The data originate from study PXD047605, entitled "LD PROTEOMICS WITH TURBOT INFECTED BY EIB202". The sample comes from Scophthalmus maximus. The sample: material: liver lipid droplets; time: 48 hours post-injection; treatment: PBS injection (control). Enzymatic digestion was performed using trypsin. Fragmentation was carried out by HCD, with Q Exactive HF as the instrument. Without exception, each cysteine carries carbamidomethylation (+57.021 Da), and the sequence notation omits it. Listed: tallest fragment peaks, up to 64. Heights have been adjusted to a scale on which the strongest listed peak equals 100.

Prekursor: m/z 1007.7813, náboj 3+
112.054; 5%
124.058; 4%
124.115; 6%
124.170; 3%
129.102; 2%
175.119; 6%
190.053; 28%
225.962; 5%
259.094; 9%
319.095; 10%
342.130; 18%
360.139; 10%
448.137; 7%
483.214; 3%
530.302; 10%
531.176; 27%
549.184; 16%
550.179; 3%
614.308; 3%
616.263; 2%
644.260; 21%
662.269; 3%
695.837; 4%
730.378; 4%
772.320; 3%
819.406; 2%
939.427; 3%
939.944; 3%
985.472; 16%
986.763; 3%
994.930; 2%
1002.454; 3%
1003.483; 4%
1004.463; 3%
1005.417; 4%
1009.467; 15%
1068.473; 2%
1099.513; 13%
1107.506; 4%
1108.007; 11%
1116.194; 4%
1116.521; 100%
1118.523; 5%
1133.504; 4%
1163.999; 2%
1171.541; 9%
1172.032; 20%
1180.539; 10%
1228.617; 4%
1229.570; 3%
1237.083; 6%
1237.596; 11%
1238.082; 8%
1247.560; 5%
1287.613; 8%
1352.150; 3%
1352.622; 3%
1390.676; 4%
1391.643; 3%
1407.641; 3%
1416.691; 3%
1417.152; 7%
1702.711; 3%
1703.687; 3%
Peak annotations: 175.119 y1+ +R, 530.302 y5+, 985.472 y9+, 1099.513 y10+ +N, 614.308 y11++ +K, 1390.676 y12+ +Y, 695.837 y12++, 939.427 y16++, 1116.521 y19++ +PEQ, 1180.539 y20++ +Q, 1237.083 y21++ +L, 1287.613 y22++ +T, 1352.150 y23++ +E, 190.053 b1+ +[+42.0106]-M[+15.9949], 319.095 b2+ +E, 448.137 b3+ +E, 549.184 b4+ +T, 662.269 b5+ +L, 1107.506 y19-H2O++, 1108.007 y19-NH3++, 1171.541 y20-H2O++, 1172.032 y20-NH3++, 1407.641 y24-H2O++, 531.176 b4-H2O+, 644.260 b5-H2O+, 772.320 b6-H2O+, 259.094 internal-EE, 342.130 internal-EET-H2O, 360.139 internal-EET, 1237.596 y21++ M+1
First choice: [+42.0106]-M[+15.9949]EETLQPEQQETEYKNPNEDQGGIR (0.99)
Mods: acetylation on the N-terminus and oxidation on M1; Error: -2.8 ppm; Bonds covered: 13 of 24; Protein match: tRNA (adenine(37)-N6)-methyltransferase (F2P81_010169, A0A6A4SX47); Residues whose order the peaks leave open: P7-Q9, Q10-E13, P17-D20, Q21-I24